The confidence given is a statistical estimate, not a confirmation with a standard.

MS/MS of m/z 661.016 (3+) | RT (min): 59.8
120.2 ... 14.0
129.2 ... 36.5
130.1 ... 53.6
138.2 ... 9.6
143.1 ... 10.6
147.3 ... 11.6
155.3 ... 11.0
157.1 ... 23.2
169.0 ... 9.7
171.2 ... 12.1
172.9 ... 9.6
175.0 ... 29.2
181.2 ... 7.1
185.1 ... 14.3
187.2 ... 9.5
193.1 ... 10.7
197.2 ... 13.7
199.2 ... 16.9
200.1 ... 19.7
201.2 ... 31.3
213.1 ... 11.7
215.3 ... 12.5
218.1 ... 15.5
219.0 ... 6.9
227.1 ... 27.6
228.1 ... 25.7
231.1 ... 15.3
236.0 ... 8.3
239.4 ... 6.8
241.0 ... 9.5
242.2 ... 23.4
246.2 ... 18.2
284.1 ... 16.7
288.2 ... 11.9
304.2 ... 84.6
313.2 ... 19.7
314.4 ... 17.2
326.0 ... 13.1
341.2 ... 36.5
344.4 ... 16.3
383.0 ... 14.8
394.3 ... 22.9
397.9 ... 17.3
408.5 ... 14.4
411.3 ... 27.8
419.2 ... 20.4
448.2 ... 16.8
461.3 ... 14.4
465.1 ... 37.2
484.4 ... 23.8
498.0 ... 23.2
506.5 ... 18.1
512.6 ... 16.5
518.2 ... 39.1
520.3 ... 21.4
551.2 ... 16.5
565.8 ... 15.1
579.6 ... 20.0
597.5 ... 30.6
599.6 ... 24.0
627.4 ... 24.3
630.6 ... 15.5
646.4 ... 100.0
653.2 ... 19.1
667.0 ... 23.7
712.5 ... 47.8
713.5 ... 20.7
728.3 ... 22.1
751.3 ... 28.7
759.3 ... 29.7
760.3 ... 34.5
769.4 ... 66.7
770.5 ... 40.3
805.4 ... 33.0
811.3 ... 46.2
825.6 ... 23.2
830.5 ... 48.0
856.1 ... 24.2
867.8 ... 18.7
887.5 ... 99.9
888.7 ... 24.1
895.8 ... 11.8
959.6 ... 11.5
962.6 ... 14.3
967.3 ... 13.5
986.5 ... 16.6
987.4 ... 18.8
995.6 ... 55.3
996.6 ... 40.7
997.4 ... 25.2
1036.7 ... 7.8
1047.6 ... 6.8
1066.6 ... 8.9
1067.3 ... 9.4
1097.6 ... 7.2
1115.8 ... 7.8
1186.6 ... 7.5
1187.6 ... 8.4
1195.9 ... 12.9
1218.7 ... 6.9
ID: RVVELDGPEVGALQVDER (confidence 99%)
Modifications: none; Monoisotopic mass: 1980.0276 Da; Intensity explained: 39%; Bonds covered: 14 of 17; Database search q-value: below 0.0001; Source protein: Cell division control protein Cdc48 (MSMEG_0858, A0QQS4); Residues: 288-305
Annotated peaks: y1 at 175.0, y2 at 304.2, y3 at 419.2, y4 at 518.2, y5 at 646.4, y6 at 759.3, y7 at 830.5, y8 at 887.5, y9 at 986.5, y10 at 1115.8, b4 at 484.4, b5 at 597.5, b6 at 712.5, b7 at 769.4, b9 at 995.6, y1-H2O at 157.1, y10-H2O at 1097.6, a1 at 129.2, b6 13C at 713.5, b7 13C at 770.5, y8 13C at 888.7, b9 13C at 996.6

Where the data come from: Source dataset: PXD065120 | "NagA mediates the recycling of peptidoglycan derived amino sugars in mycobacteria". The sample derives from Mycolicibacterium smegmatis. Digestion: trypsin. Spectra were acquired on Orbitrap Fusion. The fragment scans are low resolution (about ±0.5 m/z).